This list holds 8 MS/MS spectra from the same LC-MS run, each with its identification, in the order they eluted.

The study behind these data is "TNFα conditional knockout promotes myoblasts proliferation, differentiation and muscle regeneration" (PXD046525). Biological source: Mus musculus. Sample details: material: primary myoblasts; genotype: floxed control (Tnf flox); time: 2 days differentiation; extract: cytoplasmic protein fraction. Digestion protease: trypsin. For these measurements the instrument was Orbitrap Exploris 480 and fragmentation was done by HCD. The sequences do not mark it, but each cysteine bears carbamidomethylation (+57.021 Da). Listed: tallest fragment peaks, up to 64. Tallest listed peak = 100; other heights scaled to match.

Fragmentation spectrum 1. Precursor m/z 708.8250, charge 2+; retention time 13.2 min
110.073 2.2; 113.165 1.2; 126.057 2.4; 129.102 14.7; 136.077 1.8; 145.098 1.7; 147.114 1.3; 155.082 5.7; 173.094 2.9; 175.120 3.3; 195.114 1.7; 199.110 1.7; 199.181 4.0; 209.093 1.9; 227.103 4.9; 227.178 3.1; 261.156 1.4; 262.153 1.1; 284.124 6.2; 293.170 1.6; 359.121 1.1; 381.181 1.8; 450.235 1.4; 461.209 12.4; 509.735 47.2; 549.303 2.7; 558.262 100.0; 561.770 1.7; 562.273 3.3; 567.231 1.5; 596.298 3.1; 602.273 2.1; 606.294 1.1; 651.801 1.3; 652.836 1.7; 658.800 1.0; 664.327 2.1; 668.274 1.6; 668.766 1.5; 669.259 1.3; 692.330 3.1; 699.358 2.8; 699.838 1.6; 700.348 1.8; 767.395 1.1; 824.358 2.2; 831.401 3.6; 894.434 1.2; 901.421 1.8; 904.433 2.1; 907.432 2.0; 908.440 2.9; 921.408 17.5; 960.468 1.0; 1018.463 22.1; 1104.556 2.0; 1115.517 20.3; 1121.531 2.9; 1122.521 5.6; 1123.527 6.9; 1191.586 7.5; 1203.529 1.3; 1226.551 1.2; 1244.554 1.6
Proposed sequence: ATEPPPCDVSTSR
Probability: 99%
Species: Mus musculus
Peak annotations:
ion	m/z
y10++	558.262
y9++	509.735
y9	1018.463
y10	1115.517
y8	921.408
y8++	461.209
b3-H2O	284.124
b2-H2O	155.082
internal EP	227.103
y1	175.120
b2	173.094
y5	549.303
y7	824.358
y6	664.327
internal EP-H2O	209.093
b4-H2O	381.181
a2	145.098
internal PP	195.114
internal EP-CO	199.110
y11	1244.554
y4	450.235
y11-H2O	1226.551
y2	262.153

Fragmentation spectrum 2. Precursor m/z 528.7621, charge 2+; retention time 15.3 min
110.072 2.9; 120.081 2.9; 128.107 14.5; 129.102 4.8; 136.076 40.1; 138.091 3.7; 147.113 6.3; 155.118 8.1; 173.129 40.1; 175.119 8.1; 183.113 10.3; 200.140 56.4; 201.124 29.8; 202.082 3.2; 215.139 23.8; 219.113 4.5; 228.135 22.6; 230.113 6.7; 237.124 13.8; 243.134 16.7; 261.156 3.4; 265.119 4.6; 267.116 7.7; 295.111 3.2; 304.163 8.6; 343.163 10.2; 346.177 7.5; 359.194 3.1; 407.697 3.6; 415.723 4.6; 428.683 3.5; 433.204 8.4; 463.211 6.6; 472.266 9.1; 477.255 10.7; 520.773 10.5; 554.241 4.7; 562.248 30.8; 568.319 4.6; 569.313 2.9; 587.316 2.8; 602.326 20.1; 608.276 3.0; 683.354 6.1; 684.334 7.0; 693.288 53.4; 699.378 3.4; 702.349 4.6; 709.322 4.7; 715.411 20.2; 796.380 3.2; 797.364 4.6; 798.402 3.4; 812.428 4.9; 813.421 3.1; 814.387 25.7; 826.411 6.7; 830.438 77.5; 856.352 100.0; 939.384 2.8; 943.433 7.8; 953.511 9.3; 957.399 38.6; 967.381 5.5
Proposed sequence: LEMDGHLNK
Probability: 90%
Species: Mus musculus
Peak annotations:
ion	m/z
y7	814.387
a2	215.139
b2	243.134
y8	943.433
a3	346.177
y8-H2O++	463.211
y1	147.113
y6	683.354
y1-H2O	129.102
y7-NH3	797.364
y5	568.319
y7++	407.697
y2	261.156
imm H	110.072
Probably co-isolated: VTYMEEER [z=2] - y1 175.119, b2 201.124, y2 304.163, y3 433.204, y4 562.248, y5 693.288, y6 856.352, y7 957.399

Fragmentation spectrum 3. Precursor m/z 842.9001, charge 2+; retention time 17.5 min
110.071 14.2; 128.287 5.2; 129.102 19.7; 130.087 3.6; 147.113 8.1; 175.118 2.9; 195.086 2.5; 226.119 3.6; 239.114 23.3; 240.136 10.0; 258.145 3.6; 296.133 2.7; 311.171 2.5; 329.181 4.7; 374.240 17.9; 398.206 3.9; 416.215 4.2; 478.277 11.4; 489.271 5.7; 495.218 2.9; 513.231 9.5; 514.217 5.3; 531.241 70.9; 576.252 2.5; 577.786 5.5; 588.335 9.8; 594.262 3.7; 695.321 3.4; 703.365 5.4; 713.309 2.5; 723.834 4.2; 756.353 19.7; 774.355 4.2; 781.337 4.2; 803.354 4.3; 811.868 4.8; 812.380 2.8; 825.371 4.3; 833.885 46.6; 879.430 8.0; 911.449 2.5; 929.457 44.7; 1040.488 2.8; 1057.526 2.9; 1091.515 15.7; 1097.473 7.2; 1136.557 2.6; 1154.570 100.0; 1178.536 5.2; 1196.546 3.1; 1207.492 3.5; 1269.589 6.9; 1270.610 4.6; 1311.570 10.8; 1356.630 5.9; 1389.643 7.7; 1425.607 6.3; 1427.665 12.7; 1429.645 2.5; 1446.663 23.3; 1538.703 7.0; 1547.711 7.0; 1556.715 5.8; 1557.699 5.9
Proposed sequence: KEASDPQPEDVDGGLK
Probability: 90%
Species: Mus musculus
Peak annotations:
ion	m/z
y11	1154.570
b5	531.241
y9	929.457
y1-H2O	129.102
b7	756.353
y4	374.240
y14	1427.665
b12	1311.570
b2-H2O	240.136
y6	588.335
b5-H2O	513.231
y1	147.113
b10	1097.473
b15	1538.703
y12	1269.589
b14	1425.607
y13	1356.630
y15	1556.715
y5	489.271
y11++	577.786
y7	703.365
b5-NH3	514.217
b11-H2O	1178.536
b3	329.181
b4	416.215
b4-H2O	398.206
y1-NH3	130.087
b2	258.145
internal PQ	226.119
b11	1196.546
y10	1057.526
y10-NH3	1040.488
y11-H2O	1136.557
b14++	713.309
y9-H2O	911.449
b3-H2O	311.171
Probably co-isolated: HTGPNSPDTANDGFVR [z=2] - y1 175.118, b2 239.114, b3 296.133, y4 478.277, b6 594.262, y8 879.430, y10 1091.515, b12 1207.492, y13 1389.643, y14 1446.663, y15 1547.711

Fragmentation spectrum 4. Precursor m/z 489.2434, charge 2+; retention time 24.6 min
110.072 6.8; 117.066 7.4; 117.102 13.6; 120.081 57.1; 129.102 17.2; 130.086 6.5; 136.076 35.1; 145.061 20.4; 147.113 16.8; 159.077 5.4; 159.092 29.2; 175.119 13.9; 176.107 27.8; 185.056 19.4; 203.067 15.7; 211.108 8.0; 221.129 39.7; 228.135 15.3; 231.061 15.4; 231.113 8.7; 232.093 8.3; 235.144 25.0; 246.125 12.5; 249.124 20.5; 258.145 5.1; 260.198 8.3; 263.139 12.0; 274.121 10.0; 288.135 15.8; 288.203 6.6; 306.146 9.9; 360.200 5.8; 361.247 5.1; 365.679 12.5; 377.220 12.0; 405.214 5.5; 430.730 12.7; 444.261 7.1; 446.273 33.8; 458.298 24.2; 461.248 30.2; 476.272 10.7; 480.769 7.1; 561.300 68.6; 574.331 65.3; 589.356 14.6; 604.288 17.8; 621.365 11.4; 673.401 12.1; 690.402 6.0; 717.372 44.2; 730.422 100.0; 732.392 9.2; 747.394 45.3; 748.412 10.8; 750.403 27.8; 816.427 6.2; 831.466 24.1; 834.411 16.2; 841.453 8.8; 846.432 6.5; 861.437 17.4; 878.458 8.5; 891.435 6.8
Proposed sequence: DDGTLDTLK
Probability: 90%
Species: Mus musculus
Peak annotations:
ion	m/z
y1-H2O	129.102
y1	147.113
a2	203.067
b2	231.061
y5	589.356
y4	476.272
y2	260.198
y1-NH3	130.086
y6	690.402
y3	361.247

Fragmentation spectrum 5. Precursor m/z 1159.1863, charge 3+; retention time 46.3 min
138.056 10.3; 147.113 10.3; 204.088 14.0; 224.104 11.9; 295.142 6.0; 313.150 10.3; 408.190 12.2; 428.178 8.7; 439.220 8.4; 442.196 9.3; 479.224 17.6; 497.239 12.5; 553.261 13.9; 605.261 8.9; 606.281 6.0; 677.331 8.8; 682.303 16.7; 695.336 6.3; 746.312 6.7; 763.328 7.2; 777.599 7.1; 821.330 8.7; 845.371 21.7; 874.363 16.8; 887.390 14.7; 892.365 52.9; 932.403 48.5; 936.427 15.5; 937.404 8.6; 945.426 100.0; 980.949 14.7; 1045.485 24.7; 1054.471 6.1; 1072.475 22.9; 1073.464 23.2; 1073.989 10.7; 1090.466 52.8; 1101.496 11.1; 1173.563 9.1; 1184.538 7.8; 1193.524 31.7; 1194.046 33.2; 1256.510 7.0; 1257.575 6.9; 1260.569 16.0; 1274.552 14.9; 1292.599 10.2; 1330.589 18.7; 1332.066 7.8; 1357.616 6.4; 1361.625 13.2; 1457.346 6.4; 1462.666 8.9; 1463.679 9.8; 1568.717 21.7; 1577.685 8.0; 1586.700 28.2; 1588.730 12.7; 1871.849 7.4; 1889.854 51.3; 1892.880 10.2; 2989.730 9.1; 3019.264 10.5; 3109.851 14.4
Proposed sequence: APASDYGTEPTPSGPSAPGGTDTTSQLSYENYEK
Probability: 99%
Species: Mus musculus
Peak annotations:
ion	m/z
y17++	945.426
b9	892.365
b11	1090.466
y17	1889.854
y7	932.403
y23++	1193.524
b17	1586.700
y8	1045.485
b11-H2O	1072.475
b17-H2O	1568.717
y6	845.371
b9-H2O	874.363
y5	682.303
y10	1260.569
y17-H2O++	936.427
b13	1274.552
y18++	980.949
y4	553.261
y11	1361.625
internal PSGPSA	497.239
y21++	1101.496
b31-H2O	3019.264
y1	147.113
internal GPSA	313.150
y25++	1292.599
y12 13C	1463.679
b5	442.196
y9	1173.563
b6	605.261
y12	1462.666
internal PGGTD	428.178
y3	439.220
y13	1577.685
y23-H2O++	1184.538
y17-H2O	1871.849
b8	763.328

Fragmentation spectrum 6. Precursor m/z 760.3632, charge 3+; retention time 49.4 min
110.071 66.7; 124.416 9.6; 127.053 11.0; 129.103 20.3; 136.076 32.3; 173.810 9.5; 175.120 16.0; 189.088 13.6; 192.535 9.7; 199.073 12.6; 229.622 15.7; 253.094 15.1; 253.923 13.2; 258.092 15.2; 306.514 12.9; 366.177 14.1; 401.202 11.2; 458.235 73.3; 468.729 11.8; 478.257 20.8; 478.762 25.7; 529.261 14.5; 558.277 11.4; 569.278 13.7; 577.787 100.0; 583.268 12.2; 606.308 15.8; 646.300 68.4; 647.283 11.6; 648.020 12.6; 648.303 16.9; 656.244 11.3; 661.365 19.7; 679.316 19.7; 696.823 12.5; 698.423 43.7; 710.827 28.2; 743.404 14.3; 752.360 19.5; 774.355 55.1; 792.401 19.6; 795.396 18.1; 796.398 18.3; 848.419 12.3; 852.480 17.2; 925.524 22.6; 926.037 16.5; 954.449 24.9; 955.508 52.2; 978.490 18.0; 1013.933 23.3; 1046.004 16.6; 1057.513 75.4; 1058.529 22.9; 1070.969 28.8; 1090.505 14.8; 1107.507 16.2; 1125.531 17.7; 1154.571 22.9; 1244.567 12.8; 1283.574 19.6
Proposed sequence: GNPGPTGTIGDTGPP(+15.99)GLQGMPGER
Probability: 90%
Species: Mus musculus
Peak annotations:
ion	m/z
y11++	577.787
y10	1057.513
y4	458.235
y6	646.300
y7	774.355
y11	1154.571
b9 13C	796.398
b9	795.396
b13	1125.531
y13-NH3++	648.303
y22-NH3++	1046.004
b13-H2O	1107.507
y1	175.120
y4++	229.622
y10++	529.261
internal NPGP	366.177
y11-NH3++	569.278

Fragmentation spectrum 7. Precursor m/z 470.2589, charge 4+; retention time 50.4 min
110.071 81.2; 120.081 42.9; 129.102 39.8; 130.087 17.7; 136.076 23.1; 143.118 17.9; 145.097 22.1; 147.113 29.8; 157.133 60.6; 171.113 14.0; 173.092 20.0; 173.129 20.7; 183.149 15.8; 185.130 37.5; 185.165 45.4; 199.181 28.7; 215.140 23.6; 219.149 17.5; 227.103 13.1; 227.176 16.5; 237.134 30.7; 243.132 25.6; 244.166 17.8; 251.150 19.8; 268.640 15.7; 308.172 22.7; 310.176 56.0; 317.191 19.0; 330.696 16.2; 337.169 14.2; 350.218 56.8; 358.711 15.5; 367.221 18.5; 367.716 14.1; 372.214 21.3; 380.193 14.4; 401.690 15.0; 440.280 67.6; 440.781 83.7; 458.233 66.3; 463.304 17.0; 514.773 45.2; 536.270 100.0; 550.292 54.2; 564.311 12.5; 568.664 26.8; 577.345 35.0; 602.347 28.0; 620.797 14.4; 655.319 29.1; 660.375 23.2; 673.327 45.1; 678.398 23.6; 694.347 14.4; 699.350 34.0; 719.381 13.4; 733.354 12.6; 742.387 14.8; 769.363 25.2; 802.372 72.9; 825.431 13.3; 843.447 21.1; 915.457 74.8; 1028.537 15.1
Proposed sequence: LVHINTTALLEHPEYK
Probability: 99%
Species: Mus musculus
Peak annotations:
ion	m/z
y4	536.270
imm H	110.071
y7	915.457
y6	802.372
y7++	458.233
internal AL-CO	157.133
b3	350.218
y2	310.176
y9++	550.292
a2	185.165
y8++	514.773
y5	673.327
y1-H2O	129.102
internal AL	185.130
b5	577.345
y12-H2O++	699.350
internal VH	237.134
y1	147.113
y5-H2O	655.319
internal LL-CO	199.181
internal LE	243.132
internal LE-CO	215.140
b6	678.398
imm Y	136.076
internal TA-CO	145.097
internal TA	173.092
internal HI	251.150
y1-NH3	130.087
b4	463.304
internal LL	227.176
b6-H2O++	330.696
y4++	268.640
y8	1028.537
y6++	401.690
internal LEH	380.193
y5++	337.169
internal PE	227.103

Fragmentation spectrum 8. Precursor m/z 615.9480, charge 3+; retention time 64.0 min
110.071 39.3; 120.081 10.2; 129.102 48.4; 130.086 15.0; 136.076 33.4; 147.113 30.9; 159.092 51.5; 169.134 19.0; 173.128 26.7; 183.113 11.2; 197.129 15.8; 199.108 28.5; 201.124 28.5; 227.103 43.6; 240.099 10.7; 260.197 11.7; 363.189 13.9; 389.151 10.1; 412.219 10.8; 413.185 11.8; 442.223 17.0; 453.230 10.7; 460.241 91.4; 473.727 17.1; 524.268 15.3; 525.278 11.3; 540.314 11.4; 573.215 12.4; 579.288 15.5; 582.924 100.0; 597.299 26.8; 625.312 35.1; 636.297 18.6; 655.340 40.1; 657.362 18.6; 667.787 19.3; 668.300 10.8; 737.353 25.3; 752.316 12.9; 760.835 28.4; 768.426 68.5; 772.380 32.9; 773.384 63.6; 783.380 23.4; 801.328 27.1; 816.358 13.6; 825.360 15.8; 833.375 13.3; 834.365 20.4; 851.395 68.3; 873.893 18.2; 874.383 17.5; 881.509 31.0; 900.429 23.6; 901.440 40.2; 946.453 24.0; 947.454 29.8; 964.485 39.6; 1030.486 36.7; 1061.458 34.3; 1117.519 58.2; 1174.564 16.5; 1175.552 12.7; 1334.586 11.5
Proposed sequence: VPEWCLDYWHPSEK
Probability: 99%
Species: Mus musculus
Peak annotations:
ion	m/z
y13+++	582.924
y4	460.241
imm W	159.092
y1-H2O	129.102
imm H	110.071
y8	1061.458
imm Y	136.076
y1	147.113
y11++	760.835
internal PEWCLD	801.328
y5	597.299
y7	946.453
y6	783.380
y10++	667.787
a2	169.134
y13++	873.893
y7++	473.727
y4-H2O	442.223
y9	1174.564
b2	197.129
y12++	825.360
y5-H2O	579.288
y1-NH3	130.086
y3	363.189
y12-H2O++	816.358
y11-NH3++	752.316
internal PEWC	573.215
internal PEW	413.185
y10	1334.586
internal CLD	389.151
Probably co-isolated: DLKPSNLLLNTTCDLK [z=3] - y2 260.197, b6 655.340, y6 737.353, b7 768.426, y7 851.395, b8 881.509, y8 964.485